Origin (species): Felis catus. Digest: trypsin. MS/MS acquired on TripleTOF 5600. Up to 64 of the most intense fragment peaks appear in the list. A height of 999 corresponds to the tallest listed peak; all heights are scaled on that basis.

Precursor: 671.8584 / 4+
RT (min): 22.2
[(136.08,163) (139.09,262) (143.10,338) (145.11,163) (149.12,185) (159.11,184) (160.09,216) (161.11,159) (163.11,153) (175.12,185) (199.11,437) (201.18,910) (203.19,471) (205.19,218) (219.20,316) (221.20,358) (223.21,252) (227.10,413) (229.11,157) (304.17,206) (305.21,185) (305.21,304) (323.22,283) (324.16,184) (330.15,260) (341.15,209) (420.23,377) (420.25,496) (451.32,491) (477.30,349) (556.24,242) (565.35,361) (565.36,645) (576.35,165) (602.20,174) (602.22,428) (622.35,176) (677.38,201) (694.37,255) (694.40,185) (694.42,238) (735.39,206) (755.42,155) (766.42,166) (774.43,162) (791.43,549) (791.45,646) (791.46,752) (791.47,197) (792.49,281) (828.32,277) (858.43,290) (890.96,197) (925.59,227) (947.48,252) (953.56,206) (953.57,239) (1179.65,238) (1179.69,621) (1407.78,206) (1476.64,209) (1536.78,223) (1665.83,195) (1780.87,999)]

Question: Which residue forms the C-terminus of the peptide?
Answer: K (lysine).

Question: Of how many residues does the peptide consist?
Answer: 15 residues in total.

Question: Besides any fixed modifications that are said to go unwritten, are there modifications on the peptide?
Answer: Yes, report an iTRAQ 8-plex tag on the N-terminus, an iTRAQ 8-plex tag on K3 and an iTRAQ 8-plex tag on K15.

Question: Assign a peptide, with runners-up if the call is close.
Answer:
1. (+304.21)-DTK(+304.21)PEPMEEDLPENK(+304.21) (0.99)

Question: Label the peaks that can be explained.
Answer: internal PEP (324.16); internal PEN (341.15); y1+ (451.32); b3++ (477.30); y2+ (565.36); y3-NH3+ (677.38); y3+ (694.40); y4-NH3+ (774.43); y4+ (791.46); b10++ (890.96); a3+ (925.59); b11++ (947.48); b5+ (1179.69); b7+ (1407.78); b9+ (1665.83); b10+ (1780.87)